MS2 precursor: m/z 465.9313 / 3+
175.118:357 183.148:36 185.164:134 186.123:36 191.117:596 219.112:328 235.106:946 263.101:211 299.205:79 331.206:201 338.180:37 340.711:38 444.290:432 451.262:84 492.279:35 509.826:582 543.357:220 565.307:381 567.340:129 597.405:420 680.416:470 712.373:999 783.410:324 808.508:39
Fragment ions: 175.118: y1 +R, 331.206: y3 +VG, 444.290: y4 +I, 543.357: y5 +V, 680.416: y6 +H, 340.711: y6 2+, 808.508: y7 +K, 509.826: y9 2+ +PL, 567.340: y10 2+ +D, 263.101: b2 +DF, 235.106: a2
Candidate peptides:
  DFDPLKHVIVGR | confident, 99%
Modified residues: none
Chemical formula: C64H102N18O17
Theoretical neutral mass: 1394.7670 Da
Precursor error: +3.6 ppm
Bonds covered: 8 of 11
Observed mass: 1394.772 Da
Cleavage: one end was not made by the enzyme
Order taken from the database: D1-F2, P4-L5, V10-G11

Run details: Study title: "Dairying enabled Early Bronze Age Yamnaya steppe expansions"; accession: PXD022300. Calculus decalcified in EDTA; proteins digested with trypsin by filter-aided sample preparation or SP3; C18 StageTip cleanup; nanoLC-MS/MS on a C18 HSS T3 column, data-dependent HCD on a Q Exactive HF or a Q Exactive. Sample conditions: organism: Homo sapiens; material: dental calculus (ancient). Enzyme used for proteolysis: trypsin. Source instrument: Q Exactive HF.